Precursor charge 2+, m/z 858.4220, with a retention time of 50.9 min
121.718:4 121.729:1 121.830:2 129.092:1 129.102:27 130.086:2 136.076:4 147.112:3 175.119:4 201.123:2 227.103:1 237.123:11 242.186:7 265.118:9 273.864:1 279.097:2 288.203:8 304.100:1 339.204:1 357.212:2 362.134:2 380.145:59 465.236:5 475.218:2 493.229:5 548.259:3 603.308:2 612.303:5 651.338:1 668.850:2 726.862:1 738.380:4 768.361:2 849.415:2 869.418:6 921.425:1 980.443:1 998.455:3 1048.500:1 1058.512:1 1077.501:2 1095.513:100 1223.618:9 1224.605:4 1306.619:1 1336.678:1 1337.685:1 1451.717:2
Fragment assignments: 1095.513 (y9) | 380.145 (b3) | 237.123 (a2) | 265.118 (b2) | 1223.618 (y10) | 288.203 (y2) | 242.186 (int(LK)) | 869.418 (y7) | 465.236 (a4) | 612.303 (y10(2+)) | 493.229 (b4) | 175.119 (y1) | 136.076 (immonium Y) | 738.380 (y6) | 998.455 (y8) | 548.259 (y9(2+)) | 357.212 (int(DLK)) | 668.850 (y11(2+)) | 279.097 (int(YD)) | 475.218 (b4-H2O) | 849.415 (prec-H2O(2+)) | 603.308 (b5-H2O) | 1451.717 (y12) | 1077.501 (y9-H2O) | 362.134 (b3-H2O) | 227.103 (int(PE)) | 980.443 (y8-H2O)
Interpretation: TYDLKPEMSAYEIR [0.99]
Modifications: none; Calculated mass: 1714.8236 Da; Matched intensity: 81%; Peptide ends: one end was not made by the enzyme; Order taken from the database: T1-Y2, S9-E12

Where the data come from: Sample origin: Maribacter sp. MAR_2009_72. The sample: strain: MAR_2009_72 (DSM 29384); material: cells; medium: HaHa_100V with 0.3 g/L casamino acids; treatment: galactose; dose: 2 g/L; time: harvest at OD600 0.25. The digesting enzyme was trypsin. These are HCD spectra acquired on Q Exactive HF.